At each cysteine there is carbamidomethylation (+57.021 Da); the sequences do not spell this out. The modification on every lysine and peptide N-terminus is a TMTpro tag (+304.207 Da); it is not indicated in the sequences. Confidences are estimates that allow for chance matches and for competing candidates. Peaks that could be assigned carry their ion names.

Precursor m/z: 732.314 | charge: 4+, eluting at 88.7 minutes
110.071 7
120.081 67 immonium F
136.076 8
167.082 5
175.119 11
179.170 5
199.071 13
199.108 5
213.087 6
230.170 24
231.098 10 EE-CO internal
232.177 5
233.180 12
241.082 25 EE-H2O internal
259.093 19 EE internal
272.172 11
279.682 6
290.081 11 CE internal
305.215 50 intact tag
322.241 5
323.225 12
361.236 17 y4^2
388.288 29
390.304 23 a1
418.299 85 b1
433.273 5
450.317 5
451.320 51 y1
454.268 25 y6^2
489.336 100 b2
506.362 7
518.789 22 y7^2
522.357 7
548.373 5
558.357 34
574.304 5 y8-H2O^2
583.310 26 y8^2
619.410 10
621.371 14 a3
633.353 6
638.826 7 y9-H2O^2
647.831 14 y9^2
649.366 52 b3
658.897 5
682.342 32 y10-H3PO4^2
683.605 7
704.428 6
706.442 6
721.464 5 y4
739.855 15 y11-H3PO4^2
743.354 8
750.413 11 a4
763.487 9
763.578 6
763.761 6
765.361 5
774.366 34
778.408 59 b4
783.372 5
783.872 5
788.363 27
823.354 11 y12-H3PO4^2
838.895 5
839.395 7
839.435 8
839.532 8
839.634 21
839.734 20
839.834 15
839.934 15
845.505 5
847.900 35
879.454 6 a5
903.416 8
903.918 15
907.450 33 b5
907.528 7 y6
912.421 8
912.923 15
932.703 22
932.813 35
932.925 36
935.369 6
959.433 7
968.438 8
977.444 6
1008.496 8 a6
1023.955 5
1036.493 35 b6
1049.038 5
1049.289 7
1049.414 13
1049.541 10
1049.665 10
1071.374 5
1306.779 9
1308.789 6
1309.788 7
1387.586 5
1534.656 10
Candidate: IACEEEFS(+79.97)DS(+79.97)EEEGEGGRK
Match probability: 0.99
PTMs: phosphorylation on S8 and phosphorylation on S10
Calculated monoisotopic mass: 2925.2274 Da
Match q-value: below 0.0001
Protein: Histone deacetylase 1 (HDAC1, Q13547)
Protein's organism: Homo sapiens
Order not fixed by the main ion series: F7-S10, G14-E15, G16-R18

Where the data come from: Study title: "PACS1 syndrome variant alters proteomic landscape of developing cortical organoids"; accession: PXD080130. Organism of origin: Homo sapiens. Conditions of this sample: material: cortical organoids. Peptides were produced with trypsin as the protease. MS2 spectra: HCD, acquired on Orbitrap Fusion Lumos.